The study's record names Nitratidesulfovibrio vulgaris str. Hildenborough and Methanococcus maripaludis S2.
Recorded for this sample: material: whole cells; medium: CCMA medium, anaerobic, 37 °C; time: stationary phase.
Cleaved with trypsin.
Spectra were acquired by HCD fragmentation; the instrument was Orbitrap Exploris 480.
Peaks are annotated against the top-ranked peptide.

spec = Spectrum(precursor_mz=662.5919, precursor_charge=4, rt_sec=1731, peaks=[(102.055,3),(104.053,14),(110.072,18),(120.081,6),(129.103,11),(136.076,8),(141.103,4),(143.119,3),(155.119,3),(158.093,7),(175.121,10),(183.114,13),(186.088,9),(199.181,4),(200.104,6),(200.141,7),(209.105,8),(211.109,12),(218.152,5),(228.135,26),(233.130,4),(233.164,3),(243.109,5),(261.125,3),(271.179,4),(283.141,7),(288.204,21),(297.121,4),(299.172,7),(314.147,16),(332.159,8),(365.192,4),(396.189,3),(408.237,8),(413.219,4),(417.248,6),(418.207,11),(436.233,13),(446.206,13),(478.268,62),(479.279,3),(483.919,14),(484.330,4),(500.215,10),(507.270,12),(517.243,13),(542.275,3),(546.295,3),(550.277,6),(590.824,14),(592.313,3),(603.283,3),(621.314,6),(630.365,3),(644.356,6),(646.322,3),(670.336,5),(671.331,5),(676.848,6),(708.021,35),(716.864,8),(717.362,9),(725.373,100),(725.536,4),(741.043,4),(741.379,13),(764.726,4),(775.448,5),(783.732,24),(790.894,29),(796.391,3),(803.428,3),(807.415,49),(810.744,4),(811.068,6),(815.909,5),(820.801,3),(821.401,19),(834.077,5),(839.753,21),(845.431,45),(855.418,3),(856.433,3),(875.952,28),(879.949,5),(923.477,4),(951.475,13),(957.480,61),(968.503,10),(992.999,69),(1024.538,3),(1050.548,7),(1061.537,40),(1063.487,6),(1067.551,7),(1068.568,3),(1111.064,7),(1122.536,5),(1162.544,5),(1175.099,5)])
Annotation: imm E (102.055); imm M (104.053); imm H (110.072); imm Y (136.076); y(1)-NH3+ (158.093); y(1)+ (175.121); int(NA) (186.088); int(AGA) (200.104); a(2)+ (200.141); int(HA) (209.105); b(2)-NH3+ (211.109); b(2)+ (228.135); int(NAG) (243.109); a(3)+ (271.179); y(2)+ (288.204); b(3)+ (299.172); int(NAGA) (314.147); y(3)+ (417.248); y(12)+++ (483.919); y(4)+ (546.295); y(9)++ (590.824); b(14)++ (676.848); y(18)+++ (708.021); y(12)-NH3++ (716.864); b(8)-NH3+ (717.362); y(12)++ (725.373); y(19)+++ (741.043); y(20)+++ (764.726); y(21)+++ (783.732); y(13)++ (790.894); y(22)+++ (807.415); y(23)+++ (845.431); y(15)++ (875.952); y(7)+ (923.477); b(10)-NH3+ (951.475); y(16)++ (957.480); b(10)+ (968.503); y(17)++ (992.999); y(8)+ (1024.538); b(11)-NH3+ (1050.548); y(18)++ (1061.537); y(19)++ (1111.064); y(21)++ (1175.099)
Best candidate: INAGAVHAYAVMPGDRTTYLEELR
Probability: 99%
Modifications: none; Molecular formula: C116H183N33O36S; Calculated mass: 2646.3224 Da; Bonds covered: 20 of 23; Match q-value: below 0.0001; Taxon: Nitratidesulfovibrio vulgaris; Precursor neutral mass: 2646.338 Da; Order not fixed by the main ion series: P13-G14, T18-L20